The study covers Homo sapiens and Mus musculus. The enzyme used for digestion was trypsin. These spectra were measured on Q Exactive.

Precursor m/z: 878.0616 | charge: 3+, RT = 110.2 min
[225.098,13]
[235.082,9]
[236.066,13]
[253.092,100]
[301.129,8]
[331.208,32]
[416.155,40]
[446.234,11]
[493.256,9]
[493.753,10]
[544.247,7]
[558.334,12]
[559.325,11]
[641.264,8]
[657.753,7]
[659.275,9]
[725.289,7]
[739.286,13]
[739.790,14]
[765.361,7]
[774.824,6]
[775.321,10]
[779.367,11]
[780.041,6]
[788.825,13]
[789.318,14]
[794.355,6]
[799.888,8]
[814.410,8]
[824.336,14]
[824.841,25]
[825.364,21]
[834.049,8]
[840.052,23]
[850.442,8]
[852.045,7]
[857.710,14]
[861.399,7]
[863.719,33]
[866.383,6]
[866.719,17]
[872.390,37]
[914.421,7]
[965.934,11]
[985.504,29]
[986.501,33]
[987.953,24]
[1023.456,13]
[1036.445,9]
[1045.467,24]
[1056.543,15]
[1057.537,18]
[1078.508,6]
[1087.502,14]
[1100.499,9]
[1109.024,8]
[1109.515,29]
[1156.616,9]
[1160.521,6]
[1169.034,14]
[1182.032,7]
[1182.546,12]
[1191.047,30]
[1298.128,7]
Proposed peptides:
  DHYKDFGGDVAAYVAPTNDLNGVR + a calcium ion in place of two protons (+37.947 Da) (site open)	0.40
  something else	0.60
Neutral mass: 2631.163 Da
Labelled peaks:
225.098: a(2)
235.082: b(2)-18
253.092: b(2)
301.129: int HY
331.208: y(3)
416.155: b(3)
493.256: y(9)^2
493.753: y(9)^2+i
544.247: b(4)
558.334: y(5)
641.264: b(5)-18
657.753: b(12)^2
659.275: b(5)
739.286: b(13)^2
739.790: b(13)^2+i
788.825: b(14)^2
789.318: b(6)-17
824.336: b(15)^2
824.841: b(15)^2+i
872.390: precursor-17^3
985.504: y(9)
986.501: y(9)+i
1036.445: y(20)-17^2
1056.543: y(10)
1057.537: y(10)+i
1100.499: y(21)-17^2
1109.024: y(21)^2
1182.032: y(22)-17^2